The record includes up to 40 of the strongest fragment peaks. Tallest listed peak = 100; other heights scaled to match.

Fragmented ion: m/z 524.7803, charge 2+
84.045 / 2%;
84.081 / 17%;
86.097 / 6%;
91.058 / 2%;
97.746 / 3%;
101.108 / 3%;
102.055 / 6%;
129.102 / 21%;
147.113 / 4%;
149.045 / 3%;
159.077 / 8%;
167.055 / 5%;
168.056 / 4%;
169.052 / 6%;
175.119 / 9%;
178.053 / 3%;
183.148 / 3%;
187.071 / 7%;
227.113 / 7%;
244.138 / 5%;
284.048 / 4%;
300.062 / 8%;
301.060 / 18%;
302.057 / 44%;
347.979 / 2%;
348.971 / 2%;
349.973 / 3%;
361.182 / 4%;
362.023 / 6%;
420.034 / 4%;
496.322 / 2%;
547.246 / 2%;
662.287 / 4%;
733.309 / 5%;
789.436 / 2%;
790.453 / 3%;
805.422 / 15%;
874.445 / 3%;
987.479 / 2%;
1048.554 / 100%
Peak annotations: parent at 1048.554, y6 at 805.422, y1 at 175.119, b2-NH3 at 227.113, imm(L/I) at 86.097, imm(E) at 102.055, b2 at 244.138, b7 at 874.445, imm(E-H2O) at 84.045
Potential peptides:
1) SRPIQYER, 0.70
2) other, 0.30
Observed mass: 1047.546 Da

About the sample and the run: The sample was taken from Flavobacterium johnsoniae. Enzyme used for proteolysis: trypsin. The mass spectrometer was Q Exactive Plus. These are deconvoluted peaks, so an ion of higher charge, the precursor included, can appear at its 1+ m/z.